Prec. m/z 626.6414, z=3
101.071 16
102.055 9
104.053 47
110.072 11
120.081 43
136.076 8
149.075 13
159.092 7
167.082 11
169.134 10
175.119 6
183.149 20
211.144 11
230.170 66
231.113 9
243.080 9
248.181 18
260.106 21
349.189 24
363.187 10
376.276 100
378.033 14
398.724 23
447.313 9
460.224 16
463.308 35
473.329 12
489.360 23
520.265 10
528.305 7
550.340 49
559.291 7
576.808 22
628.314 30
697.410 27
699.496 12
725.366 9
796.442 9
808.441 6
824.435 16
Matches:
#1 [+229.1629]-DDVS[+79.9663]PVMQFSSK[+229.1629] (0.99)
Chemical formula: C73[13C]8H131N16[15N]2O28PS; Calculated mass: 1876.9048 Da; Precursor mass error: -1.3 ppm; Matched intensity: 62%; Protein: Protein-associating with the carboxyl-terminal domain of ezrin (SCYL3, Q8IZE3); Protein's organism: Homo sapiens; Precursor neutral mass: 1876.902 Da; Stretches of unproven order: D1-D2, S4-Q8
Identified fragments: imm. Q (101.071); imm. M (104.053); imm. F (120.081); whole tag (230.170); VM internal (231.113); MQ internal (260.106); y1 (376.276); b2 (460.224); y2 (463.308); y3 (550.340); b3 (559.291); b4-H3PO4 (628.314); y4 (697.410); b5-H3PO4 (725.366); y5-NH3 (808.441); b6-H3PO4 (824.435)

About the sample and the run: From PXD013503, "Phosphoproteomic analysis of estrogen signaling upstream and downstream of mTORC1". The sample was sourced from Homo sapiens. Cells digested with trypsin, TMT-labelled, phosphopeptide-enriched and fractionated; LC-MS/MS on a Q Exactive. Sample conditions: strain: MCF-7; material: cells; mixed conditions: estrogen; estrogen plus rapamycin. Instrument | Q Exactive.